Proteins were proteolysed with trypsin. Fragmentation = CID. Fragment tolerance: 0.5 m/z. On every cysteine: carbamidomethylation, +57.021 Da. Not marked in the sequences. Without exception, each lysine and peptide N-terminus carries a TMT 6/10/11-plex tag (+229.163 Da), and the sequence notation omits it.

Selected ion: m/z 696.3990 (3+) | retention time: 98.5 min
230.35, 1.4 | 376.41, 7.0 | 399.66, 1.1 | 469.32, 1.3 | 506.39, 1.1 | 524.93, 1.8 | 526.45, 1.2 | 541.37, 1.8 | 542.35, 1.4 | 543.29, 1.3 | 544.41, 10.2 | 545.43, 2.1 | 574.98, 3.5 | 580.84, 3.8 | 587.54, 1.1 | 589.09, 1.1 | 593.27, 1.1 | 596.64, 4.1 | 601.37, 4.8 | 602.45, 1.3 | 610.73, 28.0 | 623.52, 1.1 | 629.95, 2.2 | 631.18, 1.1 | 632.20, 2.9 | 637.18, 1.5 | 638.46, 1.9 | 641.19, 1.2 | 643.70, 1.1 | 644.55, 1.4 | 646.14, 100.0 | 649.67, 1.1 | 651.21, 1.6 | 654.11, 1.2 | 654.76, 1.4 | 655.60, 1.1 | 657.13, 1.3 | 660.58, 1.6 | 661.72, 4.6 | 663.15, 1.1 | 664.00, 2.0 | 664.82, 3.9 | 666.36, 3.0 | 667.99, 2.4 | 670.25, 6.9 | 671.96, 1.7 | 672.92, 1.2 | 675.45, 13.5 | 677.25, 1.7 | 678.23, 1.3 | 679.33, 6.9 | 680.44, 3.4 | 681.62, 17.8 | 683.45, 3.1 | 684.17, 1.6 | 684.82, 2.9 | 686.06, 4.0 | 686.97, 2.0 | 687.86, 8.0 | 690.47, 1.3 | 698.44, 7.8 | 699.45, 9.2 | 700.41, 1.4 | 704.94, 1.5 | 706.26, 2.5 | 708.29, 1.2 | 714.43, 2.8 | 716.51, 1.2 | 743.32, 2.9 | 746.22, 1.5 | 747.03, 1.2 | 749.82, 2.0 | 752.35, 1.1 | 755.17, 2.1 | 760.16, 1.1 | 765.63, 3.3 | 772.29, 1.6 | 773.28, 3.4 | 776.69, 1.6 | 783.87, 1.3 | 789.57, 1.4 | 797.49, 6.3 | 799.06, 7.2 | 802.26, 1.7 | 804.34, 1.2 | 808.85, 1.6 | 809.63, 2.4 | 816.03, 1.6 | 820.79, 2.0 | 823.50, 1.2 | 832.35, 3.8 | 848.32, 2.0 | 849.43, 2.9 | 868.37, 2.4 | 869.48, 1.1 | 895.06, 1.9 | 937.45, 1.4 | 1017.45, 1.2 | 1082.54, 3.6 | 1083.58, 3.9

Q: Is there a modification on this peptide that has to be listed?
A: No, there is none to report.

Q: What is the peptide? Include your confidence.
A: {"GVFPAFYAHAVPGPAK": 0.99}

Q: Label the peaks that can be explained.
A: b10^2 at 646.14; b9^2 at 610.73; y3 at 544.41; y5 at 698.44; y1 at 376.41; y6 at 797.49; y4 at 601.37; b8 at 1082.54; b5-18 at 683.45; y3 isotope at 545.43; y4 isotope at 602.45

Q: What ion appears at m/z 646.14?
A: It is b10^2 at m/z 646.14: the first 10 residues (GVFPAFYAHA), charge 2+.